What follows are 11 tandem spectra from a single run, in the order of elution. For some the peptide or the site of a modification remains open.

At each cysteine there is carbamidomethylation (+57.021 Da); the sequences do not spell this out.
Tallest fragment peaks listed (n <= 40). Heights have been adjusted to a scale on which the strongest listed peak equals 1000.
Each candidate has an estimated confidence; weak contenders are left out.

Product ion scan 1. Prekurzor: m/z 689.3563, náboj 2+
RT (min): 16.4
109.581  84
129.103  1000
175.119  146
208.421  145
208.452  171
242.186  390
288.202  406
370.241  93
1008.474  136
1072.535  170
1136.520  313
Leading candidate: LKQETVEM[Oxidation]DIR (prob. 0.90)
Theoretical neutral mass: 1376.6970 Da
Precursor error: +0.8 ppm
Matched intensity: 49%
Interpreted peaks: y1 175.12, b2 242.19, y2 288.20, b3 370.24, y8 1008.47, y9 1136.52

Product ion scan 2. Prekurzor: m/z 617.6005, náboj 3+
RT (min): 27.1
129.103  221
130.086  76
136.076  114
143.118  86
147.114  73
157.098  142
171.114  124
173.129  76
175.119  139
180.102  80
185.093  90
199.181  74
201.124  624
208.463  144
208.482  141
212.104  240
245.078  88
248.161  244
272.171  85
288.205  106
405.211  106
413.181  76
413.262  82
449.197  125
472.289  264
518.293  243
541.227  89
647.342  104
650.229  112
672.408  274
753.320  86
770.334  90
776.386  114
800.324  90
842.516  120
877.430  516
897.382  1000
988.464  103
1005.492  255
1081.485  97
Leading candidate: EDLNSPNPSPGGCYDTK (prob. 0.90)
Theoretical neutral mass: 1849.7789 Da
Precursor error: +0.4 ppm
Matched intensity: 39%
Interpreted peaks: y1-H2O 129.10, y1-NH3 130.09, immonium Y 136.08, y1 147.11, int. PGG 212.10, b2 245.08, y2 248.16, int. NSPN 413.18, y8 2+ 449.20, y10 2+ 541.23, int. PGGCYD 650.23, b7-NH3 753.32, b7 770.33, y7 800.32, y8 897.38
Further peaks fit a co-eluting peptide: DIQTEEIETR (2+, m/z 617.30): y1 175.12, y3 405.21, y4 518.29, y5 647.34, y6 776.39, y7 877.43, y8 1005.49

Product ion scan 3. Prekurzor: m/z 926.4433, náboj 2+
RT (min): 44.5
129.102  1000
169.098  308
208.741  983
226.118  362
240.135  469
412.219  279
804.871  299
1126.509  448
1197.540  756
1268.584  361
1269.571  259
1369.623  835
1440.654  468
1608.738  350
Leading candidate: DKPAATAASFTAEEWEK (prob. 0.90)
Theoretical neutral mass: 1850.8687 Da
Precursor error: +1.8 ppm
Matched intensity: 83%
Interpreted peaks: y1-H2O 129.10, int. PA 169.10, b2-H2O 226.12, int. PAA 240.14, b4 412.22, y15 2+ 804.87, y9 1126.51, y10 1197.54, y11 1268.58, y12 1369.62, y13 1440.65, y15 1608.74

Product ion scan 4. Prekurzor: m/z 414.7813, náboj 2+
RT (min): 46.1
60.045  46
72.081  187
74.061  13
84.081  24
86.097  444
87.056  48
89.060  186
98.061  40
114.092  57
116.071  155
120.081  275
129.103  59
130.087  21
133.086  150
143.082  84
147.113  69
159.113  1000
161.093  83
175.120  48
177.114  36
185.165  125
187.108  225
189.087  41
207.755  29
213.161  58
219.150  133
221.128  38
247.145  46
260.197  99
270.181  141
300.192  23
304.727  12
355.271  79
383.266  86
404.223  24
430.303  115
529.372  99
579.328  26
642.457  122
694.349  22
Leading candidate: SVIVGLIK (prob. 0.99)
Theoretical neutral mass: 827.5480 Da
Precursor error: +0.0 ppm
Matched intensity: 66%
Interpreted peaks: a1 60.05, immonium V 72.08, immonium K-NH3 84.08, immonium L/I 86.10, y1-H2O 129.10, y1-NH3 130.09, y1 147.11, a2 159.11, int. VI-CO 185.17, b2 187.11, int. VI 213.16, y2 260.20, int. IVG 270.18, b3 300.19, y3-H2O 355.27, int. IVGL 383.27, y4 430.30, y5 529.37, y6 642.46

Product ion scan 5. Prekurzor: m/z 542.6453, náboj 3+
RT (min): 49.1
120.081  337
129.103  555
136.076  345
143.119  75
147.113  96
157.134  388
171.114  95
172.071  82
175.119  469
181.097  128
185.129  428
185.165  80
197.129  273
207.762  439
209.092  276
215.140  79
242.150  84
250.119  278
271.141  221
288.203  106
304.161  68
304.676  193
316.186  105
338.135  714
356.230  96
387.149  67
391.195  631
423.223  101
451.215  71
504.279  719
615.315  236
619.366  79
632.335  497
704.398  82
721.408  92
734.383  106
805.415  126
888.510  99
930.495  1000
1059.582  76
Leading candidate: LAVGNIKPESLSEIR (prob. 0.90)
Theoretical neutral mass: 1624.9148 Da
Precursor error: -0.5 ppm
Matched intensity: 36%
Interpreted peaks: a2 157.13, y1 175.12, b2 185.13, int. VGN 271.14, y2 288.20, int. NIK 356.23, y4 504.28, y6 704.40, y13 2+ 721.41, y8 930.50

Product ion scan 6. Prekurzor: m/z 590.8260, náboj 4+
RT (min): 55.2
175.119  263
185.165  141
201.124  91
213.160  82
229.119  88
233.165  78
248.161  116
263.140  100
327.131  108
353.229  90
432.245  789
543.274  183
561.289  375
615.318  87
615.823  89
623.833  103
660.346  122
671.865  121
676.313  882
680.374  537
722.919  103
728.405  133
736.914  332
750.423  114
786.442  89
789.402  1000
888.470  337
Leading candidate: VPRPDGKPDNLGLLVLDEPSTK (prob. 0.90)
Theoretical neutral mass: 2359.2747 Da
Precursor error: +0.1 ppm
Matched intensity: 90%
Interpreted peaks: int. LV-CO 185.17, int. LD-CO 201.12, int. LV 213.16, int. LD 229.12, y2 248.16, int. PDN 327.13, b3 353.23, y4 432.25, y5-H2O 543.27, y5 561.29, b12-NH3 2+ 615.32, b12-NH3 2+ isotope 615.82, b12 2+ 623.83, b13-NH3 2+ 671.87, y6 676.31, b13 2+ 680.37, b14-NH3 2+ 728.41, b14 2+ 736.91, b7 750.42, b15 2+ 786.44, y7 789.40, y8 888.47

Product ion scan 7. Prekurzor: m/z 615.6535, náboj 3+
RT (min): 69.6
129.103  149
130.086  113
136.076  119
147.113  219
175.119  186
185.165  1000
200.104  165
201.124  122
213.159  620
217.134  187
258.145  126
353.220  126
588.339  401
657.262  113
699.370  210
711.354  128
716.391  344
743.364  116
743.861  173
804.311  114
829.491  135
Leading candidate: LVFPPGM[Oxidation]EELQAQLEK (prob. 0.90)
Theoretical neutral mass: 1843.9390 Da
Precursor error: -0.2 ppm
Matched intensity: 77%
Interpreted peaks: y1-H2O 129.10, y1-NH3 130.09, y1 147.11, a2 185.17, int. QA 200.10, b2 213.16, y2-H2O 258.15, y5 588.34, y6-NH3 699.37, y6 716.39, y13 2+ 743.36, y13 2+ isotope 743.86, y7 829.49

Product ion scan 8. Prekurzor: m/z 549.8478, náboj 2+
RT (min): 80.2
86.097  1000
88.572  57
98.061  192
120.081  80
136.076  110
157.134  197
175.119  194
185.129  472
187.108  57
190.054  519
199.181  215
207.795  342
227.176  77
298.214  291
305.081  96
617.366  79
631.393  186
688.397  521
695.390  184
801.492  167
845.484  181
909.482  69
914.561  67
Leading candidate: LALIATILDR (prob. 0.99)
Theoretical neutral mass: 1097.6808 Da
Precursor error: +0.2 ppm
Matched intensity: 61%
Interpreted peaks: immonium L/I 86.10, a2 157.13, y1 175.12, b2 185.13, int. LI-CO 199.18, int. LI 227.18, b3 298.21, y5 617.37, y6 688.40, y7 801.49, y8 914.56

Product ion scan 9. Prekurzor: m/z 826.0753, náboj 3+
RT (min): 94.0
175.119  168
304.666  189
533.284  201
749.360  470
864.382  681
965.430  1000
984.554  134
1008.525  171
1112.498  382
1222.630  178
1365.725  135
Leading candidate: VGVGPLQLEDVDAAFTDTDCVVR (prob. 0.90)
Theoretical neutral mass: 2475.1952 Da
Precursor error: +3.6 ppm
Matched intensity: 88%
Interpreted peaks: y1 175.12, y4 533.28, y6 749.36, y7 864.38, y8 965.43, b10 1008.53, y9 1112.50, b12 1222.63

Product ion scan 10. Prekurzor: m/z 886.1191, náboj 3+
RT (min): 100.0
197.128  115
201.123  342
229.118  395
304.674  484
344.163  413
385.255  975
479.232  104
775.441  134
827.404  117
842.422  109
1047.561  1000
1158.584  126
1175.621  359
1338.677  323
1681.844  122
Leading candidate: DLLNFTGTIPVM[Oxidation]YQGNTYNIPIR (prob. 0.90)
Theoretical neutral mass: 2655.3367 Da
Precursor error: -0.5 ppm
Matched intensity: 84%
Interpreted peaks: int. PV 197.13, a2 201.12, b2 229.12, int. PVM[Oxidation] 344.16, y3 385.26, y6 775.44, y9 1047.56, y10-NH3 1158.58, y10 1175.62, y11 1338.68, y14 1681.84

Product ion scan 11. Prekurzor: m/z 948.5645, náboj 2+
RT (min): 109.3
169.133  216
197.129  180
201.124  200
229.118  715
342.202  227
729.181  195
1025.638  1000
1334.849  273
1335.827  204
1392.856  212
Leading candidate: DLIYGPVLPLSAIAGLVGK (prob. 0.60)
Interpreted peaks: int. PV-CO 169.13, int. PV 197.13, a2 201.12, b2 229.12, b3 342.20, y11 1025.64, y14 1334.85

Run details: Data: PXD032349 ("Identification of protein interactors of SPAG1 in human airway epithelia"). Derived from Homo sapiens. Enzyme: trypsin. For these measurements the instrument was Q Exactive HF and fragmentation was done by HCD.